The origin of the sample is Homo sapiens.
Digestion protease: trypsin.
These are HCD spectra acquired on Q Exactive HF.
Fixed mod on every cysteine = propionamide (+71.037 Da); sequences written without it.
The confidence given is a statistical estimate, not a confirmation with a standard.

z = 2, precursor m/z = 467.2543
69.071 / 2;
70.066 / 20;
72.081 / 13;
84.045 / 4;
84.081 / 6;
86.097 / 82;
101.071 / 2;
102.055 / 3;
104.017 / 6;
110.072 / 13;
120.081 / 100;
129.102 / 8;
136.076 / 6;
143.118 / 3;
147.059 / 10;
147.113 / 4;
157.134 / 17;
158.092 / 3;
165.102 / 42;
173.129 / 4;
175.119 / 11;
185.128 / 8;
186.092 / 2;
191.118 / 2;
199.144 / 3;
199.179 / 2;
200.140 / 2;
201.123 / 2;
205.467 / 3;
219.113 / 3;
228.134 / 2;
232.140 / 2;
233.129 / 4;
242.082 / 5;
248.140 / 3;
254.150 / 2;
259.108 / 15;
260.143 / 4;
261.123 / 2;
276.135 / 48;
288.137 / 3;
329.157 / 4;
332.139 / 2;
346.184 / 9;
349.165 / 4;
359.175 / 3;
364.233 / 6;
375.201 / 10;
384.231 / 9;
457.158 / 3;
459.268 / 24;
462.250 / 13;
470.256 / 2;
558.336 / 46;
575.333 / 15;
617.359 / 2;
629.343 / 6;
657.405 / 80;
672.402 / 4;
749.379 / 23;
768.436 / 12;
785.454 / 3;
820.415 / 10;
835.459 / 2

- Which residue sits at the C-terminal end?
  Arginine (R).

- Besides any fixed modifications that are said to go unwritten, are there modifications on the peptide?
  None.

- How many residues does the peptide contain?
  7 amino acid residues.

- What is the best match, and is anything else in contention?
  LACLLCR
Confidence: 99%

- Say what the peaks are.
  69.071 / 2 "?";
70.066 / 20 "?";
72.081 / 13 "?";
84.045 / 4 "?";
84.081 / 6 "?";
86.097 / 82 "imm(L/I)";
101.071 / 2 "?";
102.055 / 3 "?";
104.017 / 6 "?";
110.072 / 13 "?";
120.081 / 100 "?";
129.102 / 8 "?";
136.076 / 6 "?";
143.118 / 3 "?";
147.059 / 10 "?";
147.113 / 4 "?";
157.134 / 17 "a2";
158.092 / 3 "y1-NH3";
165.102 / 42 "?";
173.129 / 4 "?";
175.119 / 11 "y1";
185.128 / 8 "b2";
186.092 / 2 "?";
191.118 / 2 "?";
199.144 / 3 "?";
199.179 / 2 "?";
200.140 / 2 "?";
201.123 / 2 "?";
205.467 / 3 "?";
219.113 / 3 "?";
228.134 / 2 "?";
232.140 / 2 "?";
233.129 / 4 "?";
242.082 / 5 "?";
248.140 / 3 "?";
254.150 / 2 "?";
259.108 / 15 "?";
260.143 / 4 "?";
261.123 / 2 "?";
276.135 / 48 "?";
288.137 / 3 "?";
329.157 / 4 "?";
332.139 / 2 "y2-NH3";
346.184 / 9 "?";
349.165 / 4 "y2";
359.175 / 3 "b3";
364.233 / 6 "?";
375.201 / 10 "?";
384.231 / 9 "?";
457.158 / 3 "?";
459.268 / 24 "?";
462.250 / 13 "y3";
470.256 / 2 "?";
558.336 / 46 "?";
575.333 / 15 "y4";
617.359 / 2 "?";
629.343 / 6 "?";
657.405 / 80 "?";
672.402 / 4 "?";
749.379 / 23 "y5";
768.436 / 12 "?";
785.454 / 3 "?";
820.415 / 10 "y6";
835.459 / 2 "?"

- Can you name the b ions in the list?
  b2 and b3.

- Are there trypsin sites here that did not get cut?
  It has none.

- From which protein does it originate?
  RNA-binding protein 6 (RBM6, P78332), residues 955 to 961; the same sequence is also encoded elsewhere (other genes: 1).